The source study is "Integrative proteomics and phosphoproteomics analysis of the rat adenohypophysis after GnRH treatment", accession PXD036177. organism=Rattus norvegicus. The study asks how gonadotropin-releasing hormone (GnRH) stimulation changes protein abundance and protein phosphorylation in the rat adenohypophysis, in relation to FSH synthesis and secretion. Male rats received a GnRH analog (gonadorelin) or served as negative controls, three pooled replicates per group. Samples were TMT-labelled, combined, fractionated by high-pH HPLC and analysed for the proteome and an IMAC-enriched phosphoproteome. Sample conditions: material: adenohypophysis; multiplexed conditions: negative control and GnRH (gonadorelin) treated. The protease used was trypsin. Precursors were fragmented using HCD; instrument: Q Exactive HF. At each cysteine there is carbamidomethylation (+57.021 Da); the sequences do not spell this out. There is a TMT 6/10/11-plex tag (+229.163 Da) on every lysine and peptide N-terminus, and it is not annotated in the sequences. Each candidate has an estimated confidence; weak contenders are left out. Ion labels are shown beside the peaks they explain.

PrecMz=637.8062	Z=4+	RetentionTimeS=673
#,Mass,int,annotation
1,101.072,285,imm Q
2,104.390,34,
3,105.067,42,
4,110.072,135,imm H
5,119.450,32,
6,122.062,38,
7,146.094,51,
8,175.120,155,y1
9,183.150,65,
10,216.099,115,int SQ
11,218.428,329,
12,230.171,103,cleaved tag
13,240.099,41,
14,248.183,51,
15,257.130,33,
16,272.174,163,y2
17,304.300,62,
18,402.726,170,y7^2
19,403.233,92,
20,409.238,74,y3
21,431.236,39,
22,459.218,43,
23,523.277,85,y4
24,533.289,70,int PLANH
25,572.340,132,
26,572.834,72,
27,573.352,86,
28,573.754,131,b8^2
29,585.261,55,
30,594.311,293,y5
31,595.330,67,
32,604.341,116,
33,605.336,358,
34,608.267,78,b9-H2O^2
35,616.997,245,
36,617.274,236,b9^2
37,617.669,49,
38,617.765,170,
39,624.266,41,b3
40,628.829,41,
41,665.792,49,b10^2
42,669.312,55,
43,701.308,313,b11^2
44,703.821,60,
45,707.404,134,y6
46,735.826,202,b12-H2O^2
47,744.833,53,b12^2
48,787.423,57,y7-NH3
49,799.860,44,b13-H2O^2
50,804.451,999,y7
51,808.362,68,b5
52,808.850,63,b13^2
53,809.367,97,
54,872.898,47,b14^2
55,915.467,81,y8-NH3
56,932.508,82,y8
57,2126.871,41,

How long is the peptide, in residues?
A total of 21 residues.

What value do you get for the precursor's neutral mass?
2547.196 Da, which is the difference m/z − 1.00728 multiplied by 4.

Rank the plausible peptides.
M[Oxidation]CSPSHSNSPASQQPLANHPR, probability 0.99